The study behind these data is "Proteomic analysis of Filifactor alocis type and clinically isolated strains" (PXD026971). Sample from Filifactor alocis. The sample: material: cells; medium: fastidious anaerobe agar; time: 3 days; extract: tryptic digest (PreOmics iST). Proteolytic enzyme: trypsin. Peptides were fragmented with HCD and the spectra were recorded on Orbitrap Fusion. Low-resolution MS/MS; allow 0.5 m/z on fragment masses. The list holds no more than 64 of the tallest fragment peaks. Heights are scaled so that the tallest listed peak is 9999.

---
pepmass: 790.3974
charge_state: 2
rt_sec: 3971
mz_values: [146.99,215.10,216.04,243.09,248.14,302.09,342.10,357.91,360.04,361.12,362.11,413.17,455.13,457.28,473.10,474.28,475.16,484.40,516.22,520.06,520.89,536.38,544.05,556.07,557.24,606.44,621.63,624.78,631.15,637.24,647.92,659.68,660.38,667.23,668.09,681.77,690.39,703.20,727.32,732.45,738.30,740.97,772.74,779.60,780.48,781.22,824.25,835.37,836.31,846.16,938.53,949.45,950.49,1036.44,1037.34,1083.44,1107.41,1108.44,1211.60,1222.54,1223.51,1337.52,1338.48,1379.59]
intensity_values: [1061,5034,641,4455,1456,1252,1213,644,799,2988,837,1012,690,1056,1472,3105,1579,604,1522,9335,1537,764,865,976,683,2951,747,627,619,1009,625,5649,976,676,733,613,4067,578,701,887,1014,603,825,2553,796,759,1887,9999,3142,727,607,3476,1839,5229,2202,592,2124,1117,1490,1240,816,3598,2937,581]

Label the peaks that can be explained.
835.37 y7; 1036.44 y9; 215.10 a2; 243.09 b2; 1337.52 y12; 949.45 y8; 836.31 y7 isotope; 474.28 y4; 361.12 y3; 1338.48 y12 isotope; 1037.34 y9 isotope; 1107.41 y10; 824.25 b8-H2O; 950.49 y8 isotope; 516.22 a5; 473.10 b4; 248.14 y2; 1222.54 y11; 1108.44 y10 isotope; 146.99 y1; 457.28 y4-NH3; 738.30 y6; 637.24 y5; 660.38 y12-H2O²⁺; 544.05 b5; 362.11 y3 isotope; 1223.51 y11 isotope; 781.22 p-H2O²⁺; 727.32 b7-H2O; 455.13 b4-H2O; 631.15 b6

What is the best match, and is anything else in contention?
LEDDASNPTYILTK (99%)

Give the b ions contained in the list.
b2, b4, b5 and b6.

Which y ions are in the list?
y1, y2, y3, y4, y5, y6, y7, y8, y9, y10, y11 and y12.

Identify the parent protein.
Stage 0 sporulation protein A homolog (HMPREF0389_01215, D6GSX8), residues 207 to 220.

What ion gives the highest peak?
Ion y7 is the peak at m/z 835.37: the last 7 residues (PTYILTK), charge 1+.